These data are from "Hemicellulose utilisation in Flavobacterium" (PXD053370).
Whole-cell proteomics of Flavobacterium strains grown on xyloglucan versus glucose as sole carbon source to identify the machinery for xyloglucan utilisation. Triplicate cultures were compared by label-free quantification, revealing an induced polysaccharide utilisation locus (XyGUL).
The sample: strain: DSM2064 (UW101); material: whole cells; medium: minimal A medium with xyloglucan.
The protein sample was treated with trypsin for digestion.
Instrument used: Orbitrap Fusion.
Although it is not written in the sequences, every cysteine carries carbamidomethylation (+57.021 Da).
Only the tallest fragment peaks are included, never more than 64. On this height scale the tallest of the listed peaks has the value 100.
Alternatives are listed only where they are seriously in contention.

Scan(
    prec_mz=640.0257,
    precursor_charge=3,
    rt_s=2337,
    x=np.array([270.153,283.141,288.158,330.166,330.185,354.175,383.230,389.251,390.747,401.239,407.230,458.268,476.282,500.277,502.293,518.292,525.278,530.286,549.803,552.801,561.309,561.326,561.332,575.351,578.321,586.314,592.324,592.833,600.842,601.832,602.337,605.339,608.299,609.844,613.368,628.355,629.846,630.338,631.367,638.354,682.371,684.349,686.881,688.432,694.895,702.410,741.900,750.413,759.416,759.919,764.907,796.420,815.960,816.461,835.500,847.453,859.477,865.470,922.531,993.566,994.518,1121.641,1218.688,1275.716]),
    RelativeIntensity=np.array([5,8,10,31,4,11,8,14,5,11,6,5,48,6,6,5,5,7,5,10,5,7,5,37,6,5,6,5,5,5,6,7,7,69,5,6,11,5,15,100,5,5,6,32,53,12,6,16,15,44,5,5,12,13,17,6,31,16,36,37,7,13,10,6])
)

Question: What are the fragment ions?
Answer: 638.354 = y12^2, 609.844 = y11^2, 694.895 = y13^2, 476.282 = y4, 993.566 = y9, 575.351 = y5, 922.531 = y8, 688.432 = y6, 330.166 = int SLE, 859.477 = y16^2, 835.500 = y7, 750.413 = y14-H2O^2, 759.416 = y14^2, 389.251 = y3, 1121.641 = y10, 816.461 = y15^2 isotope, 815.960 = y15^2, 354.175 = int GPQA, 629.846 = y12-NH3^2, 401.239 = b4, 1218.688 = y11, 552.801 = y10-NH3^2, 288.158 = b3, 383.230 = b4-H2O, 283.141 = int GPQ, 530.286 = b5, 561.326 = y10^2, 1275.716 = y12, 600.842 = y11-H2O^2, 458.268 = y4-H2O, 682.371 = b7-H2O

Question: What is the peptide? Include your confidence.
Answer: {"SLSLELGPQASFLVSNKK": "99%"}

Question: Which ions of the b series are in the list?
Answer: b3, b4 and b5.